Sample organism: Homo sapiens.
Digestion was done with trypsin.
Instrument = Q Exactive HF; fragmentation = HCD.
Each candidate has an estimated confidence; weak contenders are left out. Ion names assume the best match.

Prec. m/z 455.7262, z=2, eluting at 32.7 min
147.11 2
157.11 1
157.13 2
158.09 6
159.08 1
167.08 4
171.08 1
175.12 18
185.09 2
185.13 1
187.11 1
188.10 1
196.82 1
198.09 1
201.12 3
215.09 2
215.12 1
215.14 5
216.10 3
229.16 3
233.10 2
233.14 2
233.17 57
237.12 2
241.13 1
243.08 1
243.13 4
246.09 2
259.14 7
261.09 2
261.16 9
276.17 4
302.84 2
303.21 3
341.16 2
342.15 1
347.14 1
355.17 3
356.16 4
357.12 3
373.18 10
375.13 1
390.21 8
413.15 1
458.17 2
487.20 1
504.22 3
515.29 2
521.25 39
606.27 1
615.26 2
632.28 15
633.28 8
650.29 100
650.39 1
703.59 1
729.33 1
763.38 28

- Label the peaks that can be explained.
  175.12 [y1], 276.17 [y2], 650.29 [y5], 763.38 [y6], 261.16 [b2], 157.11 [y1-H2O], 158.09 [y1-NH3], 259.14 [y2-NH3], 373.18 [y3-NH3], 504.22 [y4-NH3], 632.28 [y5-H2O], 233.17 [a2], 188.10 [internal-NT-CO], 198.09 [internal-NT-H2O], 215.14 [internal-LE-CO], 216.10 [internal-NT], 233.10 [internal-EM-CO], 243.08 [internal-EM-H2O], 243.13 [internal-LE], 246.09 [internal-MN], 261.09 [internal-EM], 347.14 [internal-MNT], 357.12 [internal-EMN-H2O], 375.13 [internal-EMN]

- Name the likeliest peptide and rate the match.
  FLEMNTR (99%)

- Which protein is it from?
  Propionyl-CoA carboxylase alpha chain, mitochondrial (PCCA, P05165), residues 347 to 353.

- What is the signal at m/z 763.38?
  Assignment for m/z 763.38: y6, i.e. the last 6 residues (LEMNTR), charge 1+.